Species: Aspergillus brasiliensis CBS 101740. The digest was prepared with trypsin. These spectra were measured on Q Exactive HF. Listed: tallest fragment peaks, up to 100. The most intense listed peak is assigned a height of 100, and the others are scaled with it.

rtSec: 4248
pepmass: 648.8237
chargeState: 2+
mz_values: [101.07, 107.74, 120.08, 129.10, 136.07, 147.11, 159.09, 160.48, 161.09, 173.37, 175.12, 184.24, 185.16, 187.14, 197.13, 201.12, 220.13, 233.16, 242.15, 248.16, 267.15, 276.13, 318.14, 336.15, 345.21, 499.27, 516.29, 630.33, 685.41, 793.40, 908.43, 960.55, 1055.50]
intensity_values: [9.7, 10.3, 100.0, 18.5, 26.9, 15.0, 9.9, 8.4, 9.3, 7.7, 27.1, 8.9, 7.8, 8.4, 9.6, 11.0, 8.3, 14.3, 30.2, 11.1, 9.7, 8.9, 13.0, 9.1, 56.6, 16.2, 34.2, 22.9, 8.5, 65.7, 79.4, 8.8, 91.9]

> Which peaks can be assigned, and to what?
m/z 175.12: y(1) +R
m/z 516.29: y(4) +PLM
m/z 630.33: y(5) +N
m/z 793.40: y(6) +Y
m/z 908.43: y(7) +D
m/z 1055.50: y(8) +F
m/z 242.15: b(3) +GAI
m/z 499.27: y(4)-NH3
m/z 101.07: a(2)
m/z 120.08: imm. F
m/z 136.07: imm. Y

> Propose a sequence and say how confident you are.
GAIFDYNPLMR
Match probability: 99%

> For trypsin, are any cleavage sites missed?
No.